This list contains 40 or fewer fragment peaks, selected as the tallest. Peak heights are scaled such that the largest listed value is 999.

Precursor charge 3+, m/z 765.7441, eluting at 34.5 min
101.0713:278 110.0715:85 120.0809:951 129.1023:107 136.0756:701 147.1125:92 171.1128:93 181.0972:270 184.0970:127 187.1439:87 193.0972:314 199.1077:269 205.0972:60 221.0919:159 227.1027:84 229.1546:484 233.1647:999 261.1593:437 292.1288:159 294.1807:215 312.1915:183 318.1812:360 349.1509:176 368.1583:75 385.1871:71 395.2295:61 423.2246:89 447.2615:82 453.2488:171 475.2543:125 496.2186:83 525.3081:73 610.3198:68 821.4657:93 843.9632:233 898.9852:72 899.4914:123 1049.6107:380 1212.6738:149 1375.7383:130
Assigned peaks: y2 +PL 229.1546 | y8 1049.6107 | y8(2+) 525.3081 | y9 +Y 1212.6738 | y10 +Y 1375.7383 | y13(2+) +PTI 843.9632 | b2 +LF 261.1593 | b3 +G 318.1812 | y14-H2O(2+) 898.9852 | a2 233.1647 | internal-PT-CO 171.1128 | internal-PT-H2O 181.0972 | internal-GY-CO 193.0972 | internal-PT 199.1077 | internal-FG 205.0972 | internal-GY 221.0919 | internal-YQ 292.1288 | internal-PTI-H2O 294.1807 | internal-PTI 312.1915 | internal-GYQ 349.1509 | internal-FGY 368.1583 | internal-PTIY 475.2543 | internal-FGYQ 496.2186 | internal-PKRPNK[Succinyl] 821.4657 | imm Q 101.0713 | imm F 120.0809 | imm Y 136.0756 | y14-H2O(2+)+i 899.4914
Proposed peptide: LFGYQPTIYYPKRPNK[Succinyl]PL - 0.25; else LFGYQPTIYYPK[Succinyl]RPNKPL - 0.15; else something unlisted - 0.60
Localization is not certain.

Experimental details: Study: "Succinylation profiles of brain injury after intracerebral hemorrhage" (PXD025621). The sample originates from Mus musculus. Protein digestion was performed with trypsin. How were the spectra acquired? On Q Exactive HF, using HCD.